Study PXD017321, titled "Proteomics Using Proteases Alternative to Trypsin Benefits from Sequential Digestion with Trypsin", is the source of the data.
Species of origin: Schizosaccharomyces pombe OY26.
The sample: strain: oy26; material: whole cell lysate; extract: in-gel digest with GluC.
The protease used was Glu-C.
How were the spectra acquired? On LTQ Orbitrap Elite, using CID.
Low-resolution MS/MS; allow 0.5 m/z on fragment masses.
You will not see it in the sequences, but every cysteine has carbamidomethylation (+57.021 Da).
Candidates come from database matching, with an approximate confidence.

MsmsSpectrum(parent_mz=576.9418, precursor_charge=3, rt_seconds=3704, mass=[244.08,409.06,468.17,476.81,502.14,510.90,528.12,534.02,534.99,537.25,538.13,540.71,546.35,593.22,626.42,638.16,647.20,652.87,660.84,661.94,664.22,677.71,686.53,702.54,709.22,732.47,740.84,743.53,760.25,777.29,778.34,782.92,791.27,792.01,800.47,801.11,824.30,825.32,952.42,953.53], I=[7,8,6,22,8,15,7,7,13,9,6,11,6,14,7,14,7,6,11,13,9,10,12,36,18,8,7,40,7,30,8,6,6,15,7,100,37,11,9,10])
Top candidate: KDYADALKDATKCTE (near certain, 99%)
Modifications: only the fixed ones
Formula: C72H117N19O28S
Precursor error: -0.0 ppm
Share of listed intensity explained: 73%
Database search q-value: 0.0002
Source protein: Heat shock protein sti1 homolog (sti1, Q9USI5)
Position in protein: 50-64
Ion assignments: 244.08 -> b2+; 409.06 -> y3+; 476.81 -> y8++; 502.14 -> b9-NH3++ or b9-H2O++; 510.90 -> b9++; 537.25 -> y4+; 546.35 -> b10++; 593.22 -> b5+; 626.42 -> y11++; 638.16 -> y5+; 647.20 -> b6-NH3+; 660.84 -> b12++; 661.94 -> y12++; 664.22 -> b6+; 709.22 -> y6+; 740.84 -> b13++; 743.53 -> y13++; 760.25 -> b7-NH3+; 777.29 -> b7+; 778.34 -> b7+ 13C; 791.27 -> b14++; 801.11 -> y14++; 824.30 -> y7+; 825.32 -> y7+ 13C; 952.42 -> y8+